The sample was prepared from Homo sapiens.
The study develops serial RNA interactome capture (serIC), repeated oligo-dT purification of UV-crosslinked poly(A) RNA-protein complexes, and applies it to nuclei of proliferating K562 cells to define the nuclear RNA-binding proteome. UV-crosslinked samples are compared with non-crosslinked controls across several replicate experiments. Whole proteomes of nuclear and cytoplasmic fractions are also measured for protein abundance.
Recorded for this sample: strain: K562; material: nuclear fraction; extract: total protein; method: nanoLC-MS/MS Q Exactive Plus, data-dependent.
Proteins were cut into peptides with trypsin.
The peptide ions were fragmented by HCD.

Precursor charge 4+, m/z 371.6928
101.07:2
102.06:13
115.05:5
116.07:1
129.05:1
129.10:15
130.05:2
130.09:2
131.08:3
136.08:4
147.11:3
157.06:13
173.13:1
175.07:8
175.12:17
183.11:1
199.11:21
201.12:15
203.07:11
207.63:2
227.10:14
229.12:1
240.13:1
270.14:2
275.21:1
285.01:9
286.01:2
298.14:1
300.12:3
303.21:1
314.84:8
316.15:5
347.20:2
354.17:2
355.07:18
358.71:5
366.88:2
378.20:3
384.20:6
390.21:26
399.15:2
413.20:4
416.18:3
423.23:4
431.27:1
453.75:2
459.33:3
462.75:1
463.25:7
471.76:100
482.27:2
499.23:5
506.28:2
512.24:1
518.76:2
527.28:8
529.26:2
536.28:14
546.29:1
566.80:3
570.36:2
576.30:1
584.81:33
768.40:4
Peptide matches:
1) SDIPEPEREQKR (confidence 99%)
Modified residues: none; Calculated monoisotopic mass: 1482.7427 Da; Precursor mass error: -0.4 ppm; Intensity explained: 71%; Backbone bonds with an ion: 9 of 11; From protein: THO complex subunit 2 (THOC2, Q8NI27); Residues: 1398-1409; Organism: Homo sapiens; Observed mass: 1482.742 Da; Order not fixed by the main ion series: S1-D2, R8-E9
Explained peaks:
101.07:2 immonium Q
102.06:13 immonium E
115.05:5 none
116.07:1 none
129.05:1 none
129.10:15 none
130.05:2 none
130.09:2 none
131.08:3 none
136.08:4 none
147.11:3 none
157.06:13 none
173.13:1 none
175.07:8 a2
175.12:17 y1
183.11:1 none
199.11:21 internal PE-CO
201.12:15 internal DI-CO
203.07:11 b2
207.63:2 y3-NH3++
227.10:14 internal PE
229.12:1 internal DI
240.13:1 none
270.14:2 none
275.21:1 none
285.01:9 none
286.01:2 none
298.14:1 b3-H2O
300.12:3 none
303.21:1 y2
314.84:8 y7+++
316.15:5 b3
347.20:2 none
354.17:2 none
355.07:18 none
358.71:5 y5++
366.88:2 none
378.20:3 none
384.20:6 none
390.21:26 y9+++
399.15:2 none
413.20:4 b4
416.18:3 none
423.23:4 y6++
431.27:1 y3
453.75:2 none
459.33:3 none
462.75:1 y7-H2O++
463.25:7 y7-NH3++
471.76:100 y7++
482.27:2 none
499.23:5 none
506.28:2 none
512.24:1 internal EPER
518.76:2 none
527.28:8 y8-H2O++
529.26:2 none
536.28:14 y8++
546.29:1 none
566.80:3 none
570.36:2 none
576.30:1 y9-NH3++
584.81:33 y9++
768.40:4 internal PEREQK